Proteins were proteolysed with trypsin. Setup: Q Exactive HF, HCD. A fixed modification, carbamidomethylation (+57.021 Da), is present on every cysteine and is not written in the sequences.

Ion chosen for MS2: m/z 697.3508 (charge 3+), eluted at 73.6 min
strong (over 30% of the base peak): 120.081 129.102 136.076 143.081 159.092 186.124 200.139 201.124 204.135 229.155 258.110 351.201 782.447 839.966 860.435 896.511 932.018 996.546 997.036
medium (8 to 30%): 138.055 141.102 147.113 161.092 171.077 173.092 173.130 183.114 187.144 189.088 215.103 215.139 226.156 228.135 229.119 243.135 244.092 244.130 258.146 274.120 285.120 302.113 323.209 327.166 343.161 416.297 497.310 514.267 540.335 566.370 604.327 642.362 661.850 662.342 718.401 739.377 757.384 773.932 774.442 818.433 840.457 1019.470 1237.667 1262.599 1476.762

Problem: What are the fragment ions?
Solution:
mz,ion
147.113,y1 +K
204.135,y2 +G
351.201,y3 +F
514.267,y4 +Y
642.362,y5 +K
757.384,y6 +D
1019.470,y8 +FD
1262.599,y10 +DK
1476.762,y12 +TL
860.435,y15²⁺ +SGV
143.081,b1 +[+43.0058]-V
258.110,b2 +D
129.102,y1-H2O
186.124,y2-H2O
739.377,y6-H2O
244.130,int(SGV)
258.146,int(ISG)
120.081,Imm-F
136.076,Imm-Y

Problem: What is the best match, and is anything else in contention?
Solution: [+43.0058]-VDISGVTLDKFDDKYFGK (good, 85%)

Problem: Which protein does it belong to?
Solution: Large ribosomal subunit protein eL6y (RPL6B, Q9C9C6), residues 146 to 163 (not unique: other genes encoding it, 5).

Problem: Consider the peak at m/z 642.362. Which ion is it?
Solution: The ion at m/z 642.362 is y5, corresponding to the last 5 residues (KYFGK), charge 1+.

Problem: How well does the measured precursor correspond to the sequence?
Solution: The computed m/z is 697.3529; the error is therefore -3.0 ppm.